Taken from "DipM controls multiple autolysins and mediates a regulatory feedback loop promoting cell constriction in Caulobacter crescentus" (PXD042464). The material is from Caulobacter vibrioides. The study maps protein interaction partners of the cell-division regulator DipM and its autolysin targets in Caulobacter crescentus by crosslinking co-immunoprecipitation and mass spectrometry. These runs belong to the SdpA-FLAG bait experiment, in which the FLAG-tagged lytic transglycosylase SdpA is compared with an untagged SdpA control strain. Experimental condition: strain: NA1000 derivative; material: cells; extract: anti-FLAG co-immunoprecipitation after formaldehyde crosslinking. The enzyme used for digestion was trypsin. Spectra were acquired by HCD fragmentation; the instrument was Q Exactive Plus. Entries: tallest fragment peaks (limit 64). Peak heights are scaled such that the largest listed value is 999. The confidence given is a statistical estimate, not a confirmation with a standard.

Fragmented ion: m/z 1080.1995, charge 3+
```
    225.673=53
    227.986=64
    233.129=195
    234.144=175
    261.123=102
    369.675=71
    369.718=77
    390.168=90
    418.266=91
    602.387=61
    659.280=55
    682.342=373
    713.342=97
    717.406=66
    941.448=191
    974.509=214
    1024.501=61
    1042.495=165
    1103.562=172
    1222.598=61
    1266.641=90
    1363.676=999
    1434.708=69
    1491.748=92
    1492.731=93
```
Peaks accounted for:
  233.129 int. PY-CO
  234.144 y2+
  261.123 int. PY
  390.168 int. PYE
  418.266 y4+
  602.387 y6+
  682.342 y13++
  713.342 b7+
  717.406 y7+
  941.448 b9+
  974.509 y10+
  1024.501 b10-H2O+
  1042.495 b10+
  1103.562 y11+
  1222.598 b12-H2O+
  1266.641 y12+
  1363.676 y13+
  1434.708 y14+
  1491.748 y15+
ID: AIGEDQVEVTPTFFVNGAPYEGEADLAALSK (prob. 90%)
Calculated mass: 3237.5718 Da | Precursor error: +1.5 ppm | Cleavages seen: 13 of 30 | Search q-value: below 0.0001 | Source protein: Thiol:disulfide interchange protein dsbA (CCNA_00378, A0A0H3C4F0) | Protein positions: 164-194 | Observed mass: 3237.577 Da